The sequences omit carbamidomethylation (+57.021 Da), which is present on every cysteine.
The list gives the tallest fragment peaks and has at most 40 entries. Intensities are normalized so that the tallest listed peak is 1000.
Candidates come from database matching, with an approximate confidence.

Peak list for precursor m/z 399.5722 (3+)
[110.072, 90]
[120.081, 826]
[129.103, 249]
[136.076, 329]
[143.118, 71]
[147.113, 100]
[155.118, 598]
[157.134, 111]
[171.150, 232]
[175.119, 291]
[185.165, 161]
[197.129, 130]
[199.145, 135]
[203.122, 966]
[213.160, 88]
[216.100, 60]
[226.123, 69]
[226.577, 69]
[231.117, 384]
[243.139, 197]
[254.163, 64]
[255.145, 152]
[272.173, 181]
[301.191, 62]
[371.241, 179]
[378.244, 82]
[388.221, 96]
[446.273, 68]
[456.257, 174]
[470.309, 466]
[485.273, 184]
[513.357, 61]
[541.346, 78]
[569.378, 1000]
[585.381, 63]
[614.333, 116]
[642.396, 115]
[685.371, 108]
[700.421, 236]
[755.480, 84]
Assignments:
175.119	y(1) +R
513.357	y(4) +IPK
642.396	y(5) +E
755.480	y(6) +L
378.244	y(6)²⁺
216.100	a(2)
Suggested sequence: NEVVLEIPKR, probability 70%; NEVVLEIKPR, probability 15%
The order of two neighbouring residues is in doubt.
Looks chimeric with: VMVVVPR [z=2] - b(2) 231.117, y(2) 272.173, y(3) 371.241, y(4) 470.309, y(5) 569.378, y(6) 700.421

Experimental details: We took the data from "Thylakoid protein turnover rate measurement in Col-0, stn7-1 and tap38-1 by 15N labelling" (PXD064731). The sample derives from Arabidopsis thaliana. The sample: strain: Col-0; genotype: wild type; treatment: 15N metabolic labelling. Protease for the digest: trypsin. Data were collected with HCD fragmentation on Orbitrap Exploris 240.